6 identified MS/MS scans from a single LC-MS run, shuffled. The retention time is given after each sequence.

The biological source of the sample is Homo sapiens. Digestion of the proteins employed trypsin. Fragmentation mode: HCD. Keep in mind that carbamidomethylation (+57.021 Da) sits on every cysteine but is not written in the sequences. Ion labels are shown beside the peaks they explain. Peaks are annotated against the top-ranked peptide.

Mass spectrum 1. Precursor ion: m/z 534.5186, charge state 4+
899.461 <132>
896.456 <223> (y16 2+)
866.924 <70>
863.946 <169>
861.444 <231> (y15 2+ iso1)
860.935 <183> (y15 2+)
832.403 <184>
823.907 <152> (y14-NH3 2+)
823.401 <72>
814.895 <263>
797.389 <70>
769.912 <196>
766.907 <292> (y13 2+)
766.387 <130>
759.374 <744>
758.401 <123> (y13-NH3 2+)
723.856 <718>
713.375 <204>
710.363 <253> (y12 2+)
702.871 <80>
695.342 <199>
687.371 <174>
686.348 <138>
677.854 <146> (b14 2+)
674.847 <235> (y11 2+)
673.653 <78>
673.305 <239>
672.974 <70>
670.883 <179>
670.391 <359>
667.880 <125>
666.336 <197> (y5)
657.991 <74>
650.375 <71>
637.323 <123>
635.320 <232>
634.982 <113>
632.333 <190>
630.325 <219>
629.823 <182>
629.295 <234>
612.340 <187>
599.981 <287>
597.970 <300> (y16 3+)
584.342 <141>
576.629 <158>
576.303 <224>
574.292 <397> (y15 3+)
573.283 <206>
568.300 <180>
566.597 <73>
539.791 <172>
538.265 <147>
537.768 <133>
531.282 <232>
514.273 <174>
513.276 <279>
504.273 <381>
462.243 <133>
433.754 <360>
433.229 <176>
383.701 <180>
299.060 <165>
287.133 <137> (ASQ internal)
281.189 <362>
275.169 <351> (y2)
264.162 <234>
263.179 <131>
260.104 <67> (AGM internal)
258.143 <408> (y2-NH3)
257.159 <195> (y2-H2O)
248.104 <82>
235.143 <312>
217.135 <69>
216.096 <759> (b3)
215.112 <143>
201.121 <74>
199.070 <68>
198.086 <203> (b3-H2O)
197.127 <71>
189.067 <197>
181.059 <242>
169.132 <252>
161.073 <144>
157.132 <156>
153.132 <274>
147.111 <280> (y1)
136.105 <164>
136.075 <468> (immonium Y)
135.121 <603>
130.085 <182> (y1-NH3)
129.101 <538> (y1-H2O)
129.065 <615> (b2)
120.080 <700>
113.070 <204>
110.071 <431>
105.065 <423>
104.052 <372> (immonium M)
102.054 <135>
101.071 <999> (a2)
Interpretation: GASQAGMLAPGTRRDIYDQK, secure, 99%
Eluted at 67.8 min

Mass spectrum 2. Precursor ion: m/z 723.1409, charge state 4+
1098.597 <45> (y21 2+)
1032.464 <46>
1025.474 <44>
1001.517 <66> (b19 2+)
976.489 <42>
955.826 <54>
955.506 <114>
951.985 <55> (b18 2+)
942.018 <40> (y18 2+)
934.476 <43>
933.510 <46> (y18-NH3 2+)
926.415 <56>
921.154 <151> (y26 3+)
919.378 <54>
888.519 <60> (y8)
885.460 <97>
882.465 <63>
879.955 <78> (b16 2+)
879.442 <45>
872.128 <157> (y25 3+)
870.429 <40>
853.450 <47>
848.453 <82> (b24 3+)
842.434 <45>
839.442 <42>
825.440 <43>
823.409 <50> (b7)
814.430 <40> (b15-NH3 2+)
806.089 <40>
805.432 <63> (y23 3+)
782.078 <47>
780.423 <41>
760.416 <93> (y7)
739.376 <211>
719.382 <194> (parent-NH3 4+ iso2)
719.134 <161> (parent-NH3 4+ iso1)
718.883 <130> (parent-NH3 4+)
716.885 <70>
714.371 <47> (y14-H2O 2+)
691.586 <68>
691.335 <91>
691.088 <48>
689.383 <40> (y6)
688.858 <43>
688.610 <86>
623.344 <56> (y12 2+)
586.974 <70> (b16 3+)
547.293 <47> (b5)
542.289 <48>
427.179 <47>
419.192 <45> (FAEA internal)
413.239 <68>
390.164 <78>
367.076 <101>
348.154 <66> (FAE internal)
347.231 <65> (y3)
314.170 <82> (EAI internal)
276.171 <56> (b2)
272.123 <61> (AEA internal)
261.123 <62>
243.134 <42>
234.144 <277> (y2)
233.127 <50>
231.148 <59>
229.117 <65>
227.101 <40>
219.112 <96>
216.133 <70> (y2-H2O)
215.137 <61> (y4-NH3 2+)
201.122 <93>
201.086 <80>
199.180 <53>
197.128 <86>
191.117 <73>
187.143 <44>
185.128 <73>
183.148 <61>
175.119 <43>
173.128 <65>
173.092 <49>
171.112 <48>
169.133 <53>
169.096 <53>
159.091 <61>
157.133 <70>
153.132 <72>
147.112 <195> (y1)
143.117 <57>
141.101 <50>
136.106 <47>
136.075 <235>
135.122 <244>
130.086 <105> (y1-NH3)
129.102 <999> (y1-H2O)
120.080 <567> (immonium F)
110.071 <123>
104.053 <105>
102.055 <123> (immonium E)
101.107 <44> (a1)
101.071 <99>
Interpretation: KFAEAFEAIPRALAENSGVKANEVISK, secure, 99%
Eluted at 146.2 min

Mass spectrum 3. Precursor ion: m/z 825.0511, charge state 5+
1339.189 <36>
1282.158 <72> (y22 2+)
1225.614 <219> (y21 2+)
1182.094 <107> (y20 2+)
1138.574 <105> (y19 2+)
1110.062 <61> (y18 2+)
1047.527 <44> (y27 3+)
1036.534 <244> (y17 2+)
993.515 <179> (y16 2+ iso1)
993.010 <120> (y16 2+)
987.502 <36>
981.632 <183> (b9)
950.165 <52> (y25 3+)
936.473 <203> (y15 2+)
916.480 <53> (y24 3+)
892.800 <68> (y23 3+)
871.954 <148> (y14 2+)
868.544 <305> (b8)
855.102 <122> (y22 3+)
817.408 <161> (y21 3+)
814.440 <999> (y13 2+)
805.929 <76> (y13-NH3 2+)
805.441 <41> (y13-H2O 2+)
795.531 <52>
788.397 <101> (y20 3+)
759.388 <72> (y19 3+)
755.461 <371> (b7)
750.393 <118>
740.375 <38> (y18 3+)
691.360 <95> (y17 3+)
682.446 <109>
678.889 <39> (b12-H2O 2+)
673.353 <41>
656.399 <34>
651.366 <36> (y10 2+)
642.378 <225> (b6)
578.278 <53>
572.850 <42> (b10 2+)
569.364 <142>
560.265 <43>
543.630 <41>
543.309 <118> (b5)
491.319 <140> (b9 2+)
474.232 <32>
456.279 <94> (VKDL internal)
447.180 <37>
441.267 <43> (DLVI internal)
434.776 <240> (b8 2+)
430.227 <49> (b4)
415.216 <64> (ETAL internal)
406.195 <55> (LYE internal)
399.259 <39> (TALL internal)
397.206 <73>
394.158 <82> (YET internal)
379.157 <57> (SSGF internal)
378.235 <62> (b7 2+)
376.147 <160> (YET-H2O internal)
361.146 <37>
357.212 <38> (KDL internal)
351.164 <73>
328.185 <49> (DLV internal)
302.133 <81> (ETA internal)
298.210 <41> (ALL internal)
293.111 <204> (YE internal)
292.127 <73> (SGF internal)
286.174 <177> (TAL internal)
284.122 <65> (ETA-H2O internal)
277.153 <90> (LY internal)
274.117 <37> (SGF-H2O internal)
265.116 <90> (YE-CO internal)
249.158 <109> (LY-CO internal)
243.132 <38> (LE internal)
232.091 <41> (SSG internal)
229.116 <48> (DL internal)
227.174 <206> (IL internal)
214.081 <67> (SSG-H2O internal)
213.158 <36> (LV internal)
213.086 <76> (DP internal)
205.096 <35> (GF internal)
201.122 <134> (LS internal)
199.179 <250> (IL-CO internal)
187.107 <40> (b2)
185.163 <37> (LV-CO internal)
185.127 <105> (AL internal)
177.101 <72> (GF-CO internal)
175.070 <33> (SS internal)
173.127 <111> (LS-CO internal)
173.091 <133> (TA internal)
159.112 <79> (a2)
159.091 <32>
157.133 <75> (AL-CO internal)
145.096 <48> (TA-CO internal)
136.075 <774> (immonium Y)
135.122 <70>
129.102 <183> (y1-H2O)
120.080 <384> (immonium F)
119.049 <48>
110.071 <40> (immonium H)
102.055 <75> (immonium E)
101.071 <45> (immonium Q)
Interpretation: SVKDLVILLYETALLSSGFSLEDPQTHANRIYRMIK, secure, 99%
Eluted at 216.3 min

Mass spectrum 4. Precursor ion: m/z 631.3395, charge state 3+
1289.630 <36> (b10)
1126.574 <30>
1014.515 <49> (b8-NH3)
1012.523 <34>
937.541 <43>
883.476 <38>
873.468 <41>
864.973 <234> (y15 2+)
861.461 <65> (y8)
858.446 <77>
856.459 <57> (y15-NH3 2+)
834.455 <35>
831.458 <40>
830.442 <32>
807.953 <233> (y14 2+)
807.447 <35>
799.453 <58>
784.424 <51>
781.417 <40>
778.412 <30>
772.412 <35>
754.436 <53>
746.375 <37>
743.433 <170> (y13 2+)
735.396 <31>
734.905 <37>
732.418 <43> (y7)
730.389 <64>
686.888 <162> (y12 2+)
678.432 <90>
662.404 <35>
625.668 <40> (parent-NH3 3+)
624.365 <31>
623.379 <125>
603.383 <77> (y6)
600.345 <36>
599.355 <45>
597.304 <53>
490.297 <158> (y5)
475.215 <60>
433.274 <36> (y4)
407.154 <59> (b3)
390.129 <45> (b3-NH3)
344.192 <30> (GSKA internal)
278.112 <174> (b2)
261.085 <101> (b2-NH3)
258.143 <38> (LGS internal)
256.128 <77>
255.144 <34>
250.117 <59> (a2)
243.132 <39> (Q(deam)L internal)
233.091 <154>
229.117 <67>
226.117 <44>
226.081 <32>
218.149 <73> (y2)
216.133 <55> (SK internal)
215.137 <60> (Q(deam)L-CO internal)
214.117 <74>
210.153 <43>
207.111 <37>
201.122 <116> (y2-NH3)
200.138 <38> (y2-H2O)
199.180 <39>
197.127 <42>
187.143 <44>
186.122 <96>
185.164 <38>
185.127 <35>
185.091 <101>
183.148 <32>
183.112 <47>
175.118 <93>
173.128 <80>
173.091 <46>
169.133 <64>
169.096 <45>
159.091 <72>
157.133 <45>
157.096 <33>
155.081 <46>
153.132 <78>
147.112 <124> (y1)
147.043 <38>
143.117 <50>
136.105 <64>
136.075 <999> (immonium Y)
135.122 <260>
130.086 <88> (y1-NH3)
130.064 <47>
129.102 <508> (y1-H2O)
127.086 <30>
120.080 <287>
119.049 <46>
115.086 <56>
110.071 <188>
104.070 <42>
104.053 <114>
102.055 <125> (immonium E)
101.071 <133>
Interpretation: YNQ(deam)LLRIEEELGSKAK, secure, 99%
Eluted at 127.6 min

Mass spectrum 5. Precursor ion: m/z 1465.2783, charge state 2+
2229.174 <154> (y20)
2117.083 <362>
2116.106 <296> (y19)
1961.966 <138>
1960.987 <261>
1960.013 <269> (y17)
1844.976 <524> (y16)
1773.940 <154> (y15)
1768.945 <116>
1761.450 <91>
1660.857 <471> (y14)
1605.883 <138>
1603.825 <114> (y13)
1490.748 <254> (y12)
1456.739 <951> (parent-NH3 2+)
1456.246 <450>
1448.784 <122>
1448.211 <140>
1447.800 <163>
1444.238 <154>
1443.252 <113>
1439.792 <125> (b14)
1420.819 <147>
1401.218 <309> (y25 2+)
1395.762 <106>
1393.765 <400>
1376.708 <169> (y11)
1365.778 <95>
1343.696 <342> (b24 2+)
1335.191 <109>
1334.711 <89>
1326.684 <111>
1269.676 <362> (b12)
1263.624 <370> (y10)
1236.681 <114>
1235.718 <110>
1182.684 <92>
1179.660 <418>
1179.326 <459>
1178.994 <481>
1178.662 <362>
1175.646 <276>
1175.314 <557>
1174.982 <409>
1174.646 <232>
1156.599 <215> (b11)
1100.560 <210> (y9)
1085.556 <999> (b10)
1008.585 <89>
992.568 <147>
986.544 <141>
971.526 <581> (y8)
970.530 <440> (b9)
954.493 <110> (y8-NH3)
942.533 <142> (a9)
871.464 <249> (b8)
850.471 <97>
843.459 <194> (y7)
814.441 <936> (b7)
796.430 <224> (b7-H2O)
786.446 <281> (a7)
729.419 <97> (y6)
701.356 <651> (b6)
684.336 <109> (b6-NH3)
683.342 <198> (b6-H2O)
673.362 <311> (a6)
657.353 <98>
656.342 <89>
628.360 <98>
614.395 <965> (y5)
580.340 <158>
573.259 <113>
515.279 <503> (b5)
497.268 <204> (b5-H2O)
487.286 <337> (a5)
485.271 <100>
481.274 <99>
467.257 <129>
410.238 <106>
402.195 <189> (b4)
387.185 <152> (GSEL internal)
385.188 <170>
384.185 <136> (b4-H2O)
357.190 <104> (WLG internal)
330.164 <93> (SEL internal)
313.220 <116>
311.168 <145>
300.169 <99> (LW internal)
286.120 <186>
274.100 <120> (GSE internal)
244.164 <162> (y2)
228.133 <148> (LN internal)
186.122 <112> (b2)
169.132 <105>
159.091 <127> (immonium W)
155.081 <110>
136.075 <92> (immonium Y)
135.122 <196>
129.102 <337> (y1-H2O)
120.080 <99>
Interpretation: KGSELWLGVDALGLNIYEQNDRLTPK, secure, 99%
Eluted at 184.5 min

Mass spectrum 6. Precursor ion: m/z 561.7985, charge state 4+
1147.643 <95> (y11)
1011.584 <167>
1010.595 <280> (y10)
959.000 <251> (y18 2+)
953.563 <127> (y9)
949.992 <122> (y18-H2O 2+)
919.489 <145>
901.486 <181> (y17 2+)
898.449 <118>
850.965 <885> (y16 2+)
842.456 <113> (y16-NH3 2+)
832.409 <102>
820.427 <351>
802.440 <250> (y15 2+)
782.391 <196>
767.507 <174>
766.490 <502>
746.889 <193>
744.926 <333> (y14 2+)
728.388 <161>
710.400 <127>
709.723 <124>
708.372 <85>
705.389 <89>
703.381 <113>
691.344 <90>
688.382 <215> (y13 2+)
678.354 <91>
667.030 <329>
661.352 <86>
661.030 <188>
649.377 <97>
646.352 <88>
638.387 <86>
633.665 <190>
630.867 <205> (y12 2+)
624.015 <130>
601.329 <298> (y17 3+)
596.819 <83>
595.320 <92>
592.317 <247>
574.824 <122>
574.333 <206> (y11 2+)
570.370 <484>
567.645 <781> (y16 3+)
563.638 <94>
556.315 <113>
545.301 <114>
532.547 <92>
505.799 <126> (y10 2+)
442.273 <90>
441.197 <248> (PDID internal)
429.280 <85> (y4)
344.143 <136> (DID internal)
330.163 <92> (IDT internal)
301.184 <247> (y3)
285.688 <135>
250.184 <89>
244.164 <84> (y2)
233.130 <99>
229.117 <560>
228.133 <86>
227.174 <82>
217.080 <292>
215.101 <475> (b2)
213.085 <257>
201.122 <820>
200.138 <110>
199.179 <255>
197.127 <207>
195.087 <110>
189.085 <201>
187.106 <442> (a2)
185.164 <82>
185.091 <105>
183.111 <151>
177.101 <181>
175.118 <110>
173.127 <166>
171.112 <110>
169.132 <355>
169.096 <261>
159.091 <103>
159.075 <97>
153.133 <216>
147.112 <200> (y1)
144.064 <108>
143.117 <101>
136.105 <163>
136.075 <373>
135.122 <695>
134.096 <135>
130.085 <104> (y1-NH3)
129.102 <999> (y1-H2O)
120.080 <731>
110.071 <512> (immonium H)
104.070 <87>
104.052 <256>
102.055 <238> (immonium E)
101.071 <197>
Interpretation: VDIDTPDIDIHGPEGKLKGPK, secure, 99%
Eluted at 104.2 min